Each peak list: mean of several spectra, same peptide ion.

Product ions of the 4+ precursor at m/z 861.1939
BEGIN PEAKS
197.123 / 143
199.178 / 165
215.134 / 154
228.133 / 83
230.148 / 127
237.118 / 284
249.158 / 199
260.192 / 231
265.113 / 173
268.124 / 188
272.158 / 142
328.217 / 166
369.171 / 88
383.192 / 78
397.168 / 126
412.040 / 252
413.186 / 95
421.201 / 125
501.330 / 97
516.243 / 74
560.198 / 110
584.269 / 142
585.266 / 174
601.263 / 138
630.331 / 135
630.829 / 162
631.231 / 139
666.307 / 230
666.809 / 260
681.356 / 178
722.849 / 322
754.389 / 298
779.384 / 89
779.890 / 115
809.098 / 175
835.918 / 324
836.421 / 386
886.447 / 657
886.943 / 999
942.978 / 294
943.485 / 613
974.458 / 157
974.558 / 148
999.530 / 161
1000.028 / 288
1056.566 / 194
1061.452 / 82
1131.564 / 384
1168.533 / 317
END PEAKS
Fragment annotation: 260.192: y2; 501.330: y4; 1131.564: y10; 630.331: y11(2+); 754.389: y13(2+); 835.918: y14(2+); 886.447: y15(2+); 942.978: y16(2+); 999.530: y17(2+); 272.158: b3; 1168.533: b11; 328.217: LIT internal; 560.198: PESMD internal; 631.231: PESMDA internal; 630.829: y11(2+) isotope; 836.421: y14(2+) isotope; 886.943: y15(2+) isotope; 943.485: y16(2+) isotope; 1000.028: y17(2+) isotope
Interpretation: TGLPSTYYDGIYLLITYFTKPESMDALQLK
P(correct): 90%
Modified residues: none; Theoretical neutral mass: 3440.7465 Da; Matched intensity: 55%; Backbone bonds with an ion: 11 of 29; Order taken from the database: T1-L3, P4-I11, Y12-L13, F18-T19, P21-A26, L27-Q28, L29-K30

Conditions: Sampled organism(s): Zea mays. Precursor fragmentation: CID.